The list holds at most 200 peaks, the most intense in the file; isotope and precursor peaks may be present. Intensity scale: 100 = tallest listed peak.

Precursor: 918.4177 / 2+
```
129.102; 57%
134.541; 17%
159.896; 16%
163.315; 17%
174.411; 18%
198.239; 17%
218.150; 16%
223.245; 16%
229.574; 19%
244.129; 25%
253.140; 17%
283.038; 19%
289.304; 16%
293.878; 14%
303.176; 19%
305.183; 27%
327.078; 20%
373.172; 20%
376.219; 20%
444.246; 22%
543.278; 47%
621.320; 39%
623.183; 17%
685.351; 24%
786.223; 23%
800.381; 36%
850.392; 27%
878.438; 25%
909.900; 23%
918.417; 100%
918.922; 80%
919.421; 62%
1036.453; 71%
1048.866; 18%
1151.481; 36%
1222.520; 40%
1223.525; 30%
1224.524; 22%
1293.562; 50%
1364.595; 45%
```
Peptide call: KDEVAAADGENDTGSASAK
Estimated confidence: 99%
Mods: none | Chemical formula: C72H118N22O34 | Error: +1.5 ppm | Explained intensity: 73% | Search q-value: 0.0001 | Protein match: DNA-(apurinic or apyrimidinic site) endonuclease (APEX1, A0A671VI81) | Protein positions: 66-84 | Organism: Sparus aurata | Residues whose order the peaks leave open: K1-D2, G9-E10, N11-D12, T13-S15, A18-K19
Interpreted peaks:
- y1-H2O, 129.102
- y2, 218.150
- b2, 244.129
- y3, 305.183
- b3, 373.172
- y4, 376.219
- b5, 543.278
- y7, 621.320
- b7, 685.351
- b8, 800.381
- y9, 850.392
- prec-NH3²⁺, 909.900
- prec²⁺, 918.417
- prec²⁺ isotope, 918.922
- prec²⁺ 2nd isotope, 919.421
- y11, 1036.453
- y12, 1151.481
- y13, 1222.520
- y13 isotope, 1223.525
- y13 2nd isotope, 1224.524
- y14, 1293.562
- y15, 1364.595

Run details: Sample organism: Sparus aurata. The protease here was trypsin. Data acquired on Q Exactive.